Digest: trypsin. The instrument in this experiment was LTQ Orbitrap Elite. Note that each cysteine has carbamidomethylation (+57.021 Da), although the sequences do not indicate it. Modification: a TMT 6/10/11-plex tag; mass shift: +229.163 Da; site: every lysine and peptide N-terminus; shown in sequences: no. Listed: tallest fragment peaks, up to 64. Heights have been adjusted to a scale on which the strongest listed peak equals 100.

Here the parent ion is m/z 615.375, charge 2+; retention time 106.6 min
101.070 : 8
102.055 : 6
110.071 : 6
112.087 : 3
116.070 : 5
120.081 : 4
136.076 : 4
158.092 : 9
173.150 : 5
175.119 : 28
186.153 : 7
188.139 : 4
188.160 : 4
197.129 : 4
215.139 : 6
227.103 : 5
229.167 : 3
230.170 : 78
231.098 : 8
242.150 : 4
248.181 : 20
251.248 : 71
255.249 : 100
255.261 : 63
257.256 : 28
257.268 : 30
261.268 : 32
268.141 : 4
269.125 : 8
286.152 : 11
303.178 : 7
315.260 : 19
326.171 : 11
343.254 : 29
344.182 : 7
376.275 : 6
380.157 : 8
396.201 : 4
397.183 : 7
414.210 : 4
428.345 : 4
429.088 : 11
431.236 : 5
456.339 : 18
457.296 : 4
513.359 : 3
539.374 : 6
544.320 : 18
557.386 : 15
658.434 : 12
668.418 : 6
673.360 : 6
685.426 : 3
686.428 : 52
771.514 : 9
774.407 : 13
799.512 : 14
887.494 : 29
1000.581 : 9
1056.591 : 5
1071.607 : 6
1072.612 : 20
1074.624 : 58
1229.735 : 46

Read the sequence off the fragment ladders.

Precursor record: m/z 615.375 | charge 2+ | neutral mass 1228.735 Da.

y series, C-terminal residue first, counted from water plus a proton (19.018):
y1 175.119: +156.101 = R
y2 303.178: +128.059 = Q
y3 431.236: +128.058 = Q
y4 544.320: +113.084 = L/I
y5 673.360: +129.040 = E
y6 774.407: +101.047 = T
y7 887.494: +113.087 = L/I
Last y -> MH+ (whole peptide): 342.25 = L/I with the terminal +229.16

Beginning at a proton (1.007), read the b ions from the N-terminus:
b1 343.254: +342.247 = L/I with the terminal +229.16
b2 456.339: +113.085 = L/I
b3 557.386: +101.047 = T
b4 686.428: +129.042 = E
b5 799.512: +113.084 = L/I
Last b ion to MH+ minus water: 412.22 = residues not identified by this step

LLTELQQR is the matched peptide, and its calculated mass is 1228.734 Da. Note that the steps do not separate L from I.

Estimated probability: 99%
Peak annotations: 101.070 imm. Q; 102.055 imm. E; 112.087 imm. R-17; 158.092 y1-17; 175.119 y1; 230.170 tag ion; 286.152 y2-17; 303.178 y2; 315.260 a1; 326.171 internal LTE-18; 343.254 b1; 344.182 internal LTE; 414.210 y3-17; 428.345 a2; 431.236 y3; 456.339 b2; 539.374 b3-18; 544.320 y4; 557.386 b3; 658.434 a4; 668.418 b4-18; 673.360 y5; 686.428 b4; 771.514 a5; 774.407 y6; 799.512 b5; 887.494 y7; 1229.735 prec